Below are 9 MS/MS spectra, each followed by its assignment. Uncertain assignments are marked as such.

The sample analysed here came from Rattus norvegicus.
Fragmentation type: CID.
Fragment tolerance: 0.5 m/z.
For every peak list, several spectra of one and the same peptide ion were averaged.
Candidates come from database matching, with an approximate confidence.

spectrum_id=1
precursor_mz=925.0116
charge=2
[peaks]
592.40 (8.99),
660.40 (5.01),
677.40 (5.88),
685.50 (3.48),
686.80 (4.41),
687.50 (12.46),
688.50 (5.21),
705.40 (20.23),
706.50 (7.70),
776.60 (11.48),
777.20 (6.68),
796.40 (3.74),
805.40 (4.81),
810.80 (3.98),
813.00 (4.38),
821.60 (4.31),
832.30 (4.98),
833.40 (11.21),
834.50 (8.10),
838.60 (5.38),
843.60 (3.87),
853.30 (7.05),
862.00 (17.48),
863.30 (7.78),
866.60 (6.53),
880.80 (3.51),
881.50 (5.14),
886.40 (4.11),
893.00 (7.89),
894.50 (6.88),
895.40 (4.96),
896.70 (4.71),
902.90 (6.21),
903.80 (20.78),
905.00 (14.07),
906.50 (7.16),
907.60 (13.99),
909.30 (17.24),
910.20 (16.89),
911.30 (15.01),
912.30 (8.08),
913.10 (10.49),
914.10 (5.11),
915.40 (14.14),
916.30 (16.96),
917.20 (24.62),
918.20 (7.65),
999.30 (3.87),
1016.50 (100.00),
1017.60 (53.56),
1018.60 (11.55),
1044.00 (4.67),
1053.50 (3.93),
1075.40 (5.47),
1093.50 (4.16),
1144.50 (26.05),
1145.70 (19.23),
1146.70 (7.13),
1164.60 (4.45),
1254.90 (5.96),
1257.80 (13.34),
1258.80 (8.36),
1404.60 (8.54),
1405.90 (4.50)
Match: SPLFFLKPSFWVQPR [secure]
PTMs: none
Bond coverage: 8 of 14
What each peak is:
ion	m/z
b5	592.40
a6	677.40
y5	685.50
b6-H2O	687.50
b6-H2O isotope	688.50
b6	705.40
b6 isotope	706.50
y12^2	776.60
y6	832.30
b7	833.40
y14^2	881.50
precursor-H2O^2	916.30
y8	1016.50
y9	1144.50
y9 isotope	1145.70
b10	1164.60
y10	1257.80
y10 isotope	1258.80
y11	1404.60

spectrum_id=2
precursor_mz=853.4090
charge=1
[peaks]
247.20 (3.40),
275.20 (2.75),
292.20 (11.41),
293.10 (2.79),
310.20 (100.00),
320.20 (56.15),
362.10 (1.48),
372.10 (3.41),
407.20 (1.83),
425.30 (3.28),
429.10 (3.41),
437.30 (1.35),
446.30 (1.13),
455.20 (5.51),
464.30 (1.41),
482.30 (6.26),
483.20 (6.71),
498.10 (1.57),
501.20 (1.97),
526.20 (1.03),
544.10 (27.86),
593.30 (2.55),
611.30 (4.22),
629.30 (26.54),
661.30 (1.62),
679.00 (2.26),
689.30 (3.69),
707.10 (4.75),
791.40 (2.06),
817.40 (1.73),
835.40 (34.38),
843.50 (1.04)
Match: Q[Gln->pyro-Glu]IFGDYK [secure]
PTMs: cyclisation to pyroglutamate on Q1
Bond coverage: 2 of 6
What each peak is:
ion	m/z
y2-H2O	292.20
y2	310.20
b5	544.10
y5	629.30
b6-H2O	689.30
precursor-H2O	835.40

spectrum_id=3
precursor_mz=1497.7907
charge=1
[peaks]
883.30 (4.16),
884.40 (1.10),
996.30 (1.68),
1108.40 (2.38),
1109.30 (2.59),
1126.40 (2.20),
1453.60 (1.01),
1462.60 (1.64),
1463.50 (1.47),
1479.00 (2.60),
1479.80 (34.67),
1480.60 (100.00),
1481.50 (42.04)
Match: QNSVADEVGLLPQK [uncertain]
What each peak is:
ion	m/z
precursor-H2O	1479.80

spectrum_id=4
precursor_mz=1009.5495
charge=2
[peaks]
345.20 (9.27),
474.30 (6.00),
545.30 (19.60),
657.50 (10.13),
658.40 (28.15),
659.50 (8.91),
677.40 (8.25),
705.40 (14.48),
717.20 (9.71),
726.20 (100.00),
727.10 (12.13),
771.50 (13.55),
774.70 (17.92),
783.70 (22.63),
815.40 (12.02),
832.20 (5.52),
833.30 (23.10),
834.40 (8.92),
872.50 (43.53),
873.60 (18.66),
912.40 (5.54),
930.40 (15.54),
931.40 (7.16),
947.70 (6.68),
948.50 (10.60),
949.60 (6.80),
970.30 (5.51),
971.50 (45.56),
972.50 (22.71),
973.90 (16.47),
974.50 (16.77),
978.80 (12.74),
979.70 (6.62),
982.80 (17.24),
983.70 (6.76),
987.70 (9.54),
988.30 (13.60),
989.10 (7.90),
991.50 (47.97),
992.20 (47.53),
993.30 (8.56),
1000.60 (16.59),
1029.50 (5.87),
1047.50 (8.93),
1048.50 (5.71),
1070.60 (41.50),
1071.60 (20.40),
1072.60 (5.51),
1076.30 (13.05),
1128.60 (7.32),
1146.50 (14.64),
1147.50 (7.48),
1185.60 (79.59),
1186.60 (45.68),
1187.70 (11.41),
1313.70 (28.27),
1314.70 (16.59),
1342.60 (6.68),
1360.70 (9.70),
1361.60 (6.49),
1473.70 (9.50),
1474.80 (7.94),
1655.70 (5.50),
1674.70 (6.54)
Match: Q[Gln->pyro-Glu]LLDDHKDVVTLLAEGLR [secure]
PTMs: cyclisation to pyroglutamate on Q1
Bond coverage: 12 of 17
What each peak is:
ion	m/z
y3	345.20
y4	474.30
y5	545.30
y12^2	657.50
y6	658.40
y6 isotope	659.50
b6	705.40
y13^2	726.20
y7	771.50
y14^2	783.70
b7-H2O	815.40
b7	833.30
b7 isotope	834.40
y8	872.50
y8 isotope	873.60
b8-H2O	930.40
b8	948.50
b8 isotope	949.60
y9	971.50
y9 isotope	972.50
precursor-H2O^2	1000.60
b9-H2O	1029.50
b9	1047.50
b9 isotope	1048.50
y10	1070.60
y10 isotope	1071.60
b10-H2O	1128.60
b10	1146.50
b10 isotope	1147.50
y11	1185.60
y11 isotope	1186.60
y12	1313.70
y12 isotope	1314.70
b12-H2O	1342.60
b12	1360.70
b12 isotope	1361.60
b13	1473.70
b13 isotope	1474.80
b15-H2O	1655.70

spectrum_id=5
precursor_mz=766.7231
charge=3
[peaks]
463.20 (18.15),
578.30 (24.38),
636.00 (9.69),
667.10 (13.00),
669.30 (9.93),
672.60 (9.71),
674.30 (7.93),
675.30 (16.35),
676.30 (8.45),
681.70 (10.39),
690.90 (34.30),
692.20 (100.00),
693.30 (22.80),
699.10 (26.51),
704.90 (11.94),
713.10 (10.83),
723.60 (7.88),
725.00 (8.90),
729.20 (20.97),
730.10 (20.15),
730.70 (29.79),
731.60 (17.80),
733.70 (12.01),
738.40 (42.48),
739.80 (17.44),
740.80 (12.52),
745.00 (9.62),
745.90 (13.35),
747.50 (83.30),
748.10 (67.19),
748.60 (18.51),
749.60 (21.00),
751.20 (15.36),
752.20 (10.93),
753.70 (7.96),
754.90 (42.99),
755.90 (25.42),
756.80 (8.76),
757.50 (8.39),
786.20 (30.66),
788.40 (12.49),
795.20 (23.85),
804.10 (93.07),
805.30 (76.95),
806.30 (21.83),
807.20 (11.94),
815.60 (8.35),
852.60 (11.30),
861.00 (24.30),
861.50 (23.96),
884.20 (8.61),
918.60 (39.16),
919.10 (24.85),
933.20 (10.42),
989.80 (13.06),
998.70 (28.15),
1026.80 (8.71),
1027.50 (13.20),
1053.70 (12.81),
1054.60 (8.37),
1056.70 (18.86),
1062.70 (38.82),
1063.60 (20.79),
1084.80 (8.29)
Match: STQVPHFLLEDLLLNDC[Carbamidomethyl]GAR [probable]
PTMs: carbamidomethylation on C17
Bond coverage: 7 of 19
What each peak is:
ion	m/z
y4	463.20
y5	578.30
y6-H2O	674.30
y6-NH3	675.30
y6-NH3 isotope	676.30
b12^2	690.90
y6	692.20
y6 isotope	693.30
b13^2	747.50
b14^2	804.10
b15^2	861.00
b16^2 or y8	918.60
b17^2	998.70
b19^2	1062.70

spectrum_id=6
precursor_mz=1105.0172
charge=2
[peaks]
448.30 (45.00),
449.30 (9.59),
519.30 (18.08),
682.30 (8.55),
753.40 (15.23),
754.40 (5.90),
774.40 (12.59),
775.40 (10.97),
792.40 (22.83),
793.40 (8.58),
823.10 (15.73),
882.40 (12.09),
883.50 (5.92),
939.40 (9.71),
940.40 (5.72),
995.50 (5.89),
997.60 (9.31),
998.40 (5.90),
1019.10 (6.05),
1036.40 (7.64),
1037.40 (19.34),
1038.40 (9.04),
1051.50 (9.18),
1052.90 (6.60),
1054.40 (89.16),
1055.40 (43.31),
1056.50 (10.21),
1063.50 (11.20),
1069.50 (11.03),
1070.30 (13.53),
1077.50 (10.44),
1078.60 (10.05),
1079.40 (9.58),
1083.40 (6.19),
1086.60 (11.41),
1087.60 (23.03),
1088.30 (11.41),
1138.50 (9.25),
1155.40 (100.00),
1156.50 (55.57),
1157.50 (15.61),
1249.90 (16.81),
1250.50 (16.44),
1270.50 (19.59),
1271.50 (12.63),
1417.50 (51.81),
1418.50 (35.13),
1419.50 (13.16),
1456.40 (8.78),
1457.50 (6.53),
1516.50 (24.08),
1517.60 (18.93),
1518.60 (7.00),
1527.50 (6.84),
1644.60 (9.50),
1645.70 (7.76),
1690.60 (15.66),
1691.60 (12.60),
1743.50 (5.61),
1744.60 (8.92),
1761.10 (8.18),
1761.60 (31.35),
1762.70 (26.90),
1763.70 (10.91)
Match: NTYADKVFDC[Carbamidomethyl]IEAYAPGFK [secure]
PTMs: carbamidomethylation on C10
Bond coverage: 12 of 18
What each peak is:
ion	m/z
y4	448.30
y4 isotope	449.30
y5	519.30
y6	682.30
y7	753.40
y7 isotope	754.40
b7-H2O	774.40
b7	792.40
b7 isotope	793.40
y14^2	823.10
y8	882.40
y8 isotope	883.50
b8	939.40
b8 isotope	940.40
y9	995.50
y17^2	997.60
b9-H2O	1036.40
b9-NH3	1037.40
b9-NH3 isotope	1038.40
b9	1054.40
b9 isotope	1055.40
y10-NH3	1138.50
y10	1155.40
y10 isotope	1156.50
y11	1270.50
y11 isotope	1271.50
y12	1417.50
y12 isotope	1418.50
b12	1456.40
b12 isotope	1457.50
y13	1516.50
y13 isotope	1517.60
b13	1527.50
y14	1644.60
y14 isotope	1645.70
b14	1690.60
b14 isotope	1691.60
b15-H2O	1743.50
b15-NH3	1744.60
b15	1761.60
b15 isotope	1762.70

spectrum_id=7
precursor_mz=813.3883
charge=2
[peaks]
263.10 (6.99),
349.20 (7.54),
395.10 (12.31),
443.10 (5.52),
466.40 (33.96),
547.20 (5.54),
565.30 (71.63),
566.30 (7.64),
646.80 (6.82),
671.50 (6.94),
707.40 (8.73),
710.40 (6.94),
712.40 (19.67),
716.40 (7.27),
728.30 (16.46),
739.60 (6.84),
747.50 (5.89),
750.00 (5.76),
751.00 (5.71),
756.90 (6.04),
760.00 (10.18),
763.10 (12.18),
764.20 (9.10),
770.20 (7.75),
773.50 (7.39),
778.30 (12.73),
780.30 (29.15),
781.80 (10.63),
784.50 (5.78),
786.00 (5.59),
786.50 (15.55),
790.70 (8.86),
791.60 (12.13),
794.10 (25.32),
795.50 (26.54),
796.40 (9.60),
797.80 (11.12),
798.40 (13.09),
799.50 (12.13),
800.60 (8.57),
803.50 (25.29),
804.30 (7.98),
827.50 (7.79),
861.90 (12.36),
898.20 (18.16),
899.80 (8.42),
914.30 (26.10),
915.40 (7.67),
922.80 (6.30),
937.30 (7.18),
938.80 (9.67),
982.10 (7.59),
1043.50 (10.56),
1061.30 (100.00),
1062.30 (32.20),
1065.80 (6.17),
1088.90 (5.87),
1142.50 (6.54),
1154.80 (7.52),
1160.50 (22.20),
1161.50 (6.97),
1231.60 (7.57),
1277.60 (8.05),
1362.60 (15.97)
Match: Q[Gln->pyro-Glu]GLLAVFDAYDTSDK [secure]
PTMs: cyclisation to pyroglutamate on Q1
Bond coverage: 7 of 14
What each peak is:
ion	m/z
y3	349.20
b4	395.10
b5	466.40
y5 or b6	565.30
y6-H2O	710.40
b7	712.40
y6	728.30
b8	827.50
b9	898.20
y8	914.30
y8 isotope	915.40
b10-H2O or y9-H2O	1043.50
y9	1061.30
y9 isotope	1062.30
y10-H2O	1142.50
y10	1160.50
y10 isotope	1161.50
y11	1231.60
b12	1277.60

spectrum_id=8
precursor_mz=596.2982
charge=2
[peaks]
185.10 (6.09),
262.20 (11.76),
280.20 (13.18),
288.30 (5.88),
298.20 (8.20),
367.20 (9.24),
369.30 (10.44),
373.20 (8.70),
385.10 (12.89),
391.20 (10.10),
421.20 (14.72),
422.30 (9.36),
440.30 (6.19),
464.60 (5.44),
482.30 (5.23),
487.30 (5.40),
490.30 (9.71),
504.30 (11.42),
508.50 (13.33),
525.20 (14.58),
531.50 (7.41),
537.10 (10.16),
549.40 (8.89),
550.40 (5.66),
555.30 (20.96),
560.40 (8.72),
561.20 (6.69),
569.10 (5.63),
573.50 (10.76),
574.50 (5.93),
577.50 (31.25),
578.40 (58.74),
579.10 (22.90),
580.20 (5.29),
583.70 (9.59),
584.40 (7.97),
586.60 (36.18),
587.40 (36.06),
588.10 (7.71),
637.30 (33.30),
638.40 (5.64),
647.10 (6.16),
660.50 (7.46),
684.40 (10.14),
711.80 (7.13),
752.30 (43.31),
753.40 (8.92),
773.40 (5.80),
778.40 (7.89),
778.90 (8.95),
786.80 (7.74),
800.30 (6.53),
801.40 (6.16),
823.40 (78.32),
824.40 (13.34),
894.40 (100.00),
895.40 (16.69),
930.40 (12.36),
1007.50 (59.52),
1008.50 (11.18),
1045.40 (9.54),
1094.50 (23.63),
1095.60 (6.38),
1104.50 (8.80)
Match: PSIAADFVEDK [secure]
PTMs: none
Bond coverage: 10 of 10
What each peak is:
ion	m/z
b2	185.10
y2	262.20
b3-H2O	280.20
b3	298.20
b4	369.30
y3-H2O	373.20
y3	391.20
b5	440.30
y4	490.30
y9^2	504.30
b6	555.30
y5	637.30
y5 isotope	638.40
b7-H2O	684.40
y6	752.30
y6 isotope	753.40
a8	773.40
b8	801.40
y7	823.40
y7 isotope	824.40
y8	894.40
y8 isotope	895.40
b9	930.40
y9	1007.50
y9 isotope	1008.50
b10	1045.40
y10	1094.50
y10 isotope	1095.60

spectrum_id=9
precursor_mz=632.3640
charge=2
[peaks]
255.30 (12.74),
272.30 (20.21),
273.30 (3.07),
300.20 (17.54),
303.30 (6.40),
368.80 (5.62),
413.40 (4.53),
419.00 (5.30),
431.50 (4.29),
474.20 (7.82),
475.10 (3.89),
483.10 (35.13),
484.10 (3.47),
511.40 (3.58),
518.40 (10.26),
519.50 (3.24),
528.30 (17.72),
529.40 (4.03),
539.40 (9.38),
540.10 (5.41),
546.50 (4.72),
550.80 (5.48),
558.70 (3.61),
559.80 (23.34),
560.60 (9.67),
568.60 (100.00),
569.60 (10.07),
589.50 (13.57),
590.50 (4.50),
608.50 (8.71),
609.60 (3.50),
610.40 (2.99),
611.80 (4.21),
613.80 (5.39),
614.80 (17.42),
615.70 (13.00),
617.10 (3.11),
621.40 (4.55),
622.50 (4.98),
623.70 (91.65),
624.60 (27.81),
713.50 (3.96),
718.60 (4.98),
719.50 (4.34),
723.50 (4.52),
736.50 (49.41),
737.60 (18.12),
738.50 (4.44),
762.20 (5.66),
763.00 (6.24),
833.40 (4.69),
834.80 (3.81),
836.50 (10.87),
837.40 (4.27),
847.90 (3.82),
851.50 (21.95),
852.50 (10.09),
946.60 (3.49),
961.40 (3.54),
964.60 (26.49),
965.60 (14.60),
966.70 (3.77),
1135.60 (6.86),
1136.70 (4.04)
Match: WLLDFASKRK [secure]
PTMs: none
Bond coverage: 8 of 9
What each peak is:
ion	m/z
a2	272.30
b2	300.20
y2	303.30
y6^2	368.80
y8^2	483.10
y4	518.40
y4 isotope	519.50
b4	528.30
b4 isotope	529.40
y9^2	539.40
y5	589.50
y5 isotope	590.50
precursor-H2O^2	623.70
y6	736.50
y6 isotope	737.60
b7	833.40
y7	851.50
y7 isotope	852.50
y8-H2O	946.60
y8	964.60
y8 isotope	965.60